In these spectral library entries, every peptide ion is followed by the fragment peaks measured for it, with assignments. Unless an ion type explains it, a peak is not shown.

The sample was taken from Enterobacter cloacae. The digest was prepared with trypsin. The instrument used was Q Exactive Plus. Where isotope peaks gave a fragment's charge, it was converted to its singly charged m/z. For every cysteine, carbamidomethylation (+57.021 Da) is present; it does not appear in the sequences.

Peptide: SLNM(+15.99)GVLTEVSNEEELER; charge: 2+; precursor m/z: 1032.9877
mz:1447.694 ab:1000 <y12>
mz:1334.612 ab:649 <y11>
mz:1005.457 ab:499 <y8>
mz:173.129 ab:295 <a2>
mz:1233.564 ab:279 <y10>
mz:201.124 ab:259 <b2>
mz:1104.511 ab:213 <y9>
mz:175.119 ab:188 <y1>
mz:1603.778 ab:112 <y14>
mz:319.107 ab:66 <int NM(+15.99)G>
mz:432.191 ab:65 <int LNM(+15.99)G>
mz:1864.848 ab:62 <y16>
mz:418.177 ab:60 <int NM(+15.99)GV>
mz:315.168 ab:60 <b3>
mz:601.271 ab:51 <b6-17>
mz:554.291 ab:51 <b6-64>
mz:675.328 ab:50 <y5>
How sure: 0.99